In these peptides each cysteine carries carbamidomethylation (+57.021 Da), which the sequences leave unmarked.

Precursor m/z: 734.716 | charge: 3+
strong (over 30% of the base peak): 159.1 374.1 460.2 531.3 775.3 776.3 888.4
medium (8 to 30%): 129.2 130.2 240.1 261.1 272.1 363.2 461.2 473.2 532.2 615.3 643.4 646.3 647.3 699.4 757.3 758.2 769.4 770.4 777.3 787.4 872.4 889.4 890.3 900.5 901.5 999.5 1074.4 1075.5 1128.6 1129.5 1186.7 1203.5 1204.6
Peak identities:
363.2	y3 +SEK
460.2	y4 +P
531.3	y5 +A
646.3	y6 +D
775.3	y7 +E
888.4	y8 +I
1074.4	y9 +W
1203.5	y10 +E
787.4	b7
900.5	b8 +L
999.5	b9 +V
1128.6	b10 +E
757.3	y7-H2O
699.4	y12-H2O^2+
240.1	b2-H2O
769.4	b7-H2O
872.4	b15^2+ or a8
159.1	immonium W
461.2	y4 13C
532.2	y5 13C
776.3	y7 13C
889.4	y8 13C
901.5	b8 13C
1129.5	b10 13C
ID: EKPYLVGLVEWIEDAPSEK
Probability correct: 0.99
PTMs: none; Monoisotopic mass: 2201.1256 Da; Backbone bonds with an ion: 10 of 18; Species: Trichodesmium erythraeum

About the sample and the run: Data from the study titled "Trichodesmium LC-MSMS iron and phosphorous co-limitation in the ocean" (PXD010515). The sample comes from Trichodesmium erythraeum IMS101. Sample conditions: strain: IMS101. Cleaved with trypsin. The data come from Orbitrap Fusion. Low-resolution MS/MS; allow 0.5 m/z on fragment masses.